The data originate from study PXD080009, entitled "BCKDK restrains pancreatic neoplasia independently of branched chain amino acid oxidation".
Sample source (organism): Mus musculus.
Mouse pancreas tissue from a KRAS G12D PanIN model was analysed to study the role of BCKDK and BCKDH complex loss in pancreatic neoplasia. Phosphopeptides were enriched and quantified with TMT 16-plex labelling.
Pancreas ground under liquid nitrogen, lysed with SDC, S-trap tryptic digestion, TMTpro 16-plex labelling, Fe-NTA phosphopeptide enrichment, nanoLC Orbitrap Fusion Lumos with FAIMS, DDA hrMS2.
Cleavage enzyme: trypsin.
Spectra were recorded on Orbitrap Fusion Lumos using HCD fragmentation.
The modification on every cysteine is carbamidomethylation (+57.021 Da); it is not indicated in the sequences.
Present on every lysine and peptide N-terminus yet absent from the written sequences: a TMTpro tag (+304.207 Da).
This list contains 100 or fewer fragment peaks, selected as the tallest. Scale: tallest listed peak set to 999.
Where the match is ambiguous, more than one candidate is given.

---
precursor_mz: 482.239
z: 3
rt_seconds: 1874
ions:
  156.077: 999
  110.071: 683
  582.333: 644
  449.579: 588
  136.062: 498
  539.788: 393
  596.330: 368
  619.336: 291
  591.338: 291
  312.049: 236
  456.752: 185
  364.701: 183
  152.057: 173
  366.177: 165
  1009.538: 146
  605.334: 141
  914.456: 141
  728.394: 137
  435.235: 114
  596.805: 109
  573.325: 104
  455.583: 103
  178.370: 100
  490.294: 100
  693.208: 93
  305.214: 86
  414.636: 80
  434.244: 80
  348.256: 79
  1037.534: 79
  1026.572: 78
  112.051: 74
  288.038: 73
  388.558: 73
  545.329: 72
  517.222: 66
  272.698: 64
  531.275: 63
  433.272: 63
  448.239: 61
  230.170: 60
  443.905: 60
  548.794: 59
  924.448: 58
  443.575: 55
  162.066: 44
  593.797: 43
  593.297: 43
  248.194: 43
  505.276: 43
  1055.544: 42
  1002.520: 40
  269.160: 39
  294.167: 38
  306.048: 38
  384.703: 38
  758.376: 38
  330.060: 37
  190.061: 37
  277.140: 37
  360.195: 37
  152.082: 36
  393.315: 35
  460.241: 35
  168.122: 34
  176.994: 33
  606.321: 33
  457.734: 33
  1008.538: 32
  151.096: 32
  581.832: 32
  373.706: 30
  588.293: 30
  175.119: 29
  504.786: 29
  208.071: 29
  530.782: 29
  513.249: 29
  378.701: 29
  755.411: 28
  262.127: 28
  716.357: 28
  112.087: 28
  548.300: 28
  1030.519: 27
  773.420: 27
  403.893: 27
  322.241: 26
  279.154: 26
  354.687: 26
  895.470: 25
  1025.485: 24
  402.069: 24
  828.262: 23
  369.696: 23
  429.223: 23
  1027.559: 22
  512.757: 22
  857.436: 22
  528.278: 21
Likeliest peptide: QGEHRPS[+79.9663]LH
Estimated confidence: confident
PTMs: phosphorylation on S7
Molecular formula: C52[13C]7H95N18[15N]2O20P
Explained intensity: 49%
Bonds covered: 8 of 8
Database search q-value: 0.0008
Protein: Inositol 1,4,5-triphosphate receptor associated 2 (Irag2, Q60664)
Organism: Mus musculus
Observed mass: 1443.695 Da
Specificity: one end was not made by the enzyme
Order not fixed by the main ion series: none
Assigned peaks:
immonium H	110.071
immonium R-NH3	112.087
y1	156.077
y2	269.160
internal HR	294.167
whole tag	305.214
y6-H3PO4++	364.701
b4-H2O++	369.696
b4++	378.701
y7-H3PO4++	429.223
b1	433.272
y4-H3PO4	435.235
b5-NH3++	448.239
p-H3PO4+++	449.579
b5++	456.752
y8-H3PO4++	457.734
b2	490.294
b6++	505.276
b7-H3PO4++	539.788
a3	591.338
b8-H3PO4++	596.330
b3	619.336
y6-H3PO4	728.394
y7-H3PO4	857.436
b5-NH3	895.470
y8-H3PO4	914.456